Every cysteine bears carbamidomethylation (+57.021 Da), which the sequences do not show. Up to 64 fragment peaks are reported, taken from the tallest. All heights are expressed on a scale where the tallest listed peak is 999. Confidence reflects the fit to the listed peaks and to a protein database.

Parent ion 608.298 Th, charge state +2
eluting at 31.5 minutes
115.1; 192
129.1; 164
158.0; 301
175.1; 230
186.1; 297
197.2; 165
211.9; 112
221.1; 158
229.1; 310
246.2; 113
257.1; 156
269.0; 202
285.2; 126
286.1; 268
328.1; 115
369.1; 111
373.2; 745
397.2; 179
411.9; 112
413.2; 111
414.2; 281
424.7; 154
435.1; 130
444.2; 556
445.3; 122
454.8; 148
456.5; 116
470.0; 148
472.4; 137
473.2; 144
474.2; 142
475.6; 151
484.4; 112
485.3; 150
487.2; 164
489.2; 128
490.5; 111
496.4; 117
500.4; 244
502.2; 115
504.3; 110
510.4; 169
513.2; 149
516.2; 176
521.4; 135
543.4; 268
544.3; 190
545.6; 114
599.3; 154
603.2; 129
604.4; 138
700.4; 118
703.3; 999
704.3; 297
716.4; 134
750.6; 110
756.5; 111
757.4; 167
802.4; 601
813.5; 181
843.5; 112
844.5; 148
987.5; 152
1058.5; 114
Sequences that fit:
1) (carb)-NAGQVCVAPTR | 80%
Neutral mass: 1214.581 Da
Labelled peaks:
175.1 y1
373.2 y3
444.2 y4
543.4 y5
703.3 y6
802.4 y7
987.5 y9
1058.5 y10
158.0 b1
229.1 b2
286.1 b3
414.2 b4
513.2 b5
843.5 b8
269.0 b3-NH3
397.2 b4-NH3
599.3 prec-H2O^2+
445.3 y4 isotope
704.3 y6 isotope

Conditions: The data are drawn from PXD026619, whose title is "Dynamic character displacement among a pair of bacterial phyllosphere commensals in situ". Species listed for the study: Rhizobium sp. Leaf68 and Sphingomonas sp. Leaf257. Digest: trypsin. The mass spectrometer used was Orbitrap Fusion, with HCD as the fragmentation method. Fragment masses are of low resolution, good to about 0.5 m/z.